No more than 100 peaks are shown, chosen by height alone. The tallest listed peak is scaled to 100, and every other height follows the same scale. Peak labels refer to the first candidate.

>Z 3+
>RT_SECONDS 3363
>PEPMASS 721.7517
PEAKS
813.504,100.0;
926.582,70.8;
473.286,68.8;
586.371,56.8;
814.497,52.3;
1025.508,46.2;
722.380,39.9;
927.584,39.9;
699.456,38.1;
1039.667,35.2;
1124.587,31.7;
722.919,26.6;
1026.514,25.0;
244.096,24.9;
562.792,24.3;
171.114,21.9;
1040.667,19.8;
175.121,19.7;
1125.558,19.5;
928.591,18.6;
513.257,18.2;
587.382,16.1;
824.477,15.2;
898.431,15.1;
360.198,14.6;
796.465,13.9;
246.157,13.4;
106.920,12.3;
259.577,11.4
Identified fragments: 175.121 is y1 +R, 246.157 is y2 +A, 360.198 is y3 +N, 473.286 is y4 +L, 586.371 is y5 +L, 699.456 is y6 +L, 813.504 is y7 +N, 926.582 is y8 +I, 1039.667 is y9 +L, 171.114 is b2 +VA, 1025.508 is b10, 1124.587 is b11 +V, 796.465 is y7-NH3, 244.096 is int. DQ, 927.584 is y8 13C, 928.591 is y8 13C2, 1026.514 is b10 13C, 1040.667 is y9 13C
Matches:
  VAANGQQLDQVLINLLLNAR (99%)
Theoretical neutral mass: 2162.2172 Da | Mass error: +7.4 ppm | From protein: histidine kinase (SAMN02745219_01165, A0A1M6EAU4) | Precursor neutral mass: 2162.233 Da

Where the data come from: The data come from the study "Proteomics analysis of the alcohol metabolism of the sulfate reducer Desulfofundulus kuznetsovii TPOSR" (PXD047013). Taxon: Desulfofundulus sp. TPOSR. The sample: strain: TPOSR (DSM 110707); genome: GCF_011393055.1; material: cells; treatment: lactate (20 mM) as electron donor; time: mid-exponential phase. Proteins were subjected to digestion with trypsin. Data were collected with HCD fragmentation on Orbitrap Exploris 480.